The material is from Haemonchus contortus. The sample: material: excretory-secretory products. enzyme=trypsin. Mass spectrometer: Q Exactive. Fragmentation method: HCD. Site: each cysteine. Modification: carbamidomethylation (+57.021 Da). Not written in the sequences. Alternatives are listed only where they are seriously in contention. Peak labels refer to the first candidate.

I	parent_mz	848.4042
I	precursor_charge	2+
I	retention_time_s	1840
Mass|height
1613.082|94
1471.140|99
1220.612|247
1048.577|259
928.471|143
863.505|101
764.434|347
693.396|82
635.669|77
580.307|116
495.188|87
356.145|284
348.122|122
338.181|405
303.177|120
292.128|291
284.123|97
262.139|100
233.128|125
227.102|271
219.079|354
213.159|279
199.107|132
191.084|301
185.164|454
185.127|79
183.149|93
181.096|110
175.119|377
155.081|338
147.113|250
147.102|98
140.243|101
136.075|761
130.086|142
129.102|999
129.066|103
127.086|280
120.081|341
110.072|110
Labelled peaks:
136.075 Y immonium
338.181 y2
175.119 y1
219.079 b2
764.434 y6
155.081 b2-CH4SO
191.084 a2
1048.577 y9
1220.612 y11
348.122 b3
580.307 y4
863.505 y7
284.123 b3-CH4SO
693.396 y5
Peptide call: M(ox)AEGAGDGQVAIIEYR
P(correct): 99%
Lower-ranked matches: none
Elemental formula: C71H114N20O26S
Monoisotopic mass: 1694.7934 Da
Error: +0.3 ppm
Cleavages seen: 10 of 15